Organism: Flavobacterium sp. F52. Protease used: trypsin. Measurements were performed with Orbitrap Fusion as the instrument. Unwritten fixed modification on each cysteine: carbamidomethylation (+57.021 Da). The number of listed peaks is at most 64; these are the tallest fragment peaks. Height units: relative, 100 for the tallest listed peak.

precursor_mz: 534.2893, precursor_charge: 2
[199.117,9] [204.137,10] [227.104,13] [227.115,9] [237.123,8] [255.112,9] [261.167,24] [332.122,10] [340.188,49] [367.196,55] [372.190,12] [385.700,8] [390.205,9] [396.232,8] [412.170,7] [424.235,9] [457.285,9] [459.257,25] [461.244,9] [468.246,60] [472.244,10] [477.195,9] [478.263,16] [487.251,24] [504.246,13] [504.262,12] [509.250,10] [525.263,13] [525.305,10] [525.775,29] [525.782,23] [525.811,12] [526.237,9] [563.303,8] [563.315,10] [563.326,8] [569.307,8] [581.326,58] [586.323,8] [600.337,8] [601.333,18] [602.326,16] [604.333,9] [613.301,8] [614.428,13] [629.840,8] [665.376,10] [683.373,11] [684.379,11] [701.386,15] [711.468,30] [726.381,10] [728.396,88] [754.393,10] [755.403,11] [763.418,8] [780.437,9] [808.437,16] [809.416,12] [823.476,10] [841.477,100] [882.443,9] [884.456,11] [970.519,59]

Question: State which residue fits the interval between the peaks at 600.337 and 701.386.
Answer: The separation is 101.049, consistent with threonine (T) at residue mass 101.048.

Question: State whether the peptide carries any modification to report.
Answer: Nope.

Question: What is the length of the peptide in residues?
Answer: Residue count: 9.

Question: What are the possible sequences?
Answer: PELFLTYGK (confidence 0.99)

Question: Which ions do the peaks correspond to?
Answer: 841.48 [y7], 728.40 [y6], 468.25 [y4], 970.52 [y8], 581.33 [y5], 367.20 [y3], 340.19 [b3], 459.26 [a4], 487.25 [b4], 525.78 [precursor-NH3++], 701.39 [b6], 227.10 [b2], 372.19 [int. ELF-H2O], 683.37 [b6-H2O], 204.14 [y2], 563.32 [y5-H2O], 823.48 [y7-H2O], 390.21 [int. ELF], 600.34 [b5]

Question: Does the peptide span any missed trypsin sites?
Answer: Zero missed sites.

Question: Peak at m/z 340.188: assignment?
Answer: Peak at m/z 340.188, assigned b3: the first 3 residues (PEL), charge 1+.